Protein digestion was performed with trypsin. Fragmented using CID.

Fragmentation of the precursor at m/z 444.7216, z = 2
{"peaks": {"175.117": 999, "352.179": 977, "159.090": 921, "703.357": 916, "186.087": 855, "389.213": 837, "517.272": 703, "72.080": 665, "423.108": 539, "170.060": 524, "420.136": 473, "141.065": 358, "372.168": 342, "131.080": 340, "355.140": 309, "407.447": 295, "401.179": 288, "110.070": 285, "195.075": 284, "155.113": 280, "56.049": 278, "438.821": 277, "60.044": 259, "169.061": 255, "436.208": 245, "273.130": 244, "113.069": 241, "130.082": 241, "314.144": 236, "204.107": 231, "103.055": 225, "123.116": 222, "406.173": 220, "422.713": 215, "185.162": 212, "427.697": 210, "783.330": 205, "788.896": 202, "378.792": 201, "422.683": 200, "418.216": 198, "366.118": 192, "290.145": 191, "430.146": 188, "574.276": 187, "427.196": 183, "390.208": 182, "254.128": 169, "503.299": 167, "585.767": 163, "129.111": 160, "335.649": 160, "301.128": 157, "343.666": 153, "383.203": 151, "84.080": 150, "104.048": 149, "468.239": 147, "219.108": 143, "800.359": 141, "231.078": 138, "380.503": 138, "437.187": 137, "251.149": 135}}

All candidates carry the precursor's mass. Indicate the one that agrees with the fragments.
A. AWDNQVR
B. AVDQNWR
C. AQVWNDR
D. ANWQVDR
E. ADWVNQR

Best fit: D

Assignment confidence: 99%
Peak assignments: immonium V = 72.08 | immonium W = 159.09 | b2-NH3 = 169.06 | y1 = 175.12 | b2 = 186.09 | y2 = 290.15 | NW internal = 301.13 | y5-NH3^2 = 343.67 | y5^2 = 352.18 | b3-NH3 = 355.14 | b3 = 372.17 | y3 = 389.21 | prec-NH3^2 = 436.21 | y4 = 517.27 | y5 = 703.36 | y6-NH3 = 800.36